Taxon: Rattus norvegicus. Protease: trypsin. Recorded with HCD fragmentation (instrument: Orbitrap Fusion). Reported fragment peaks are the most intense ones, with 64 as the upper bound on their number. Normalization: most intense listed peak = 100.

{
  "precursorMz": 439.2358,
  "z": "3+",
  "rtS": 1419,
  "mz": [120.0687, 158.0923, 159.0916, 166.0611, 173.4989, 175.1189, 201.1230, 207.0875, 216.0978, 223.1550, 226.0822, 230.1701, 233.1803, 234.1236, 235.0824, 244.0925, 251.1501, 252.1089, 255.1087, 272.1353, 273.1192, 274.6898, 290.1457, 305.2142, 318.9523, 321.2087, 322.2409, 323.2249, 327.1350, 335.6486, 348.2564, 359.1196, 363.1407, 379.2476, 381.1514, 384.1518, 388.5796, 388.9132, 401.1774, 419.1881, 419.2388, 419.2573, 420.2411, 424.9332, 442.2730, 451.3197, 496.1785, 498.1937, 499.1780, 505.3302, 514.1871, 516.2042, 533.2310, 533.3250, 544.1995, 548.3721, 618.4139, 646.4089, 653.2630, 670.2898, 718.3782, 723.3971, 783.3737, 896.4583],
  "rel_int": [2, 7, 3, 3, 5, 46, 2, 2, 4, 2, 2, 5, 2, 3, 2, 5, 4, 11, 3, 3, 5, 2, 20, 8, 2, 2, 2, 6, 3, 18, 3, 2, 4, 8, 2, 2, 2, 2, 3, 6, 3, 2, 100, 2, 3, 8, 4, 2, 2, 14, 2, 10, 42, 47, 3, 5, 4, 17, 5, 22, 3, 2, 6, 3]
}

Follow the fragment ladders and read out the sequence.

The neutral mass of the precursor (m/z 439.2358, 3+) is 1314.686 Da.

y series from the C-terminal end, starting value H2O + H+ (19.018):
y1 175.1189: +156.1011 = R
y2 290.1457: +115.0268 = D
y3 419.1881: +129.0424 = E
y4 533.2310: +114.0429 = N
y5 670.2898: +137.0588 = H
y6 783.3737: +113.0839 = L/I
y7 896.4583: +113.0846 = L/I
Going from the last y ion to the whole peptide (MH+): 419.23 = D with the terminal +304.21

b ions in order from the N-terminus, measured from a proton (1.007):
b1 420.2411: +419.2338 = D with the terminal +304.21
b2 533.3250: +113.0839 = L/I
b3 646.4089: +113.0839 = L/I

With a calculated mass of 1314.685 Da, (+304.21)-DLLHNEDR is the matched peptide. The masses do not tell L from I, so that choice is not read from the ladders.

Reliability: 0.99
Annotated peaks: y1-NH3+ = 158.0923 | y1+ = 175.1189 | int NE-CO = 216.0978 | int LH-CO = 223.1550 | int NE-H2O = 226.0822 | int NE = 244.0925 | int LH = 251.1501 | int HN = 252.1089 | y2-H2O+ = 272.1353 | y2-NH3+ = 273.1192 | y2+ = 290.1457 | cleaved tag = 305.2142 | y5-NH3++ = 327.1350 | y5++ = 335.6486 | int NED = 359.1196 | int HNE-H2O = 363.1407 | int HNE = 381.1514 | y3-H2O+ = 401.1774 | y3+ = 419.1881 | b1+ = 420.2411 | int HNED = 496.1785 | a2+ = 505.3302 | y4-NH3+ = 516.2042 | y4+ = 533.2310 | b2+ = 533.3250 | a3+ = 618.4139 | b3+ = 646.4089 | y5-NH3+ = 653.2630 | y5+ = 670.2898 | y6+ = 783.3737 | y7+ = 896.4583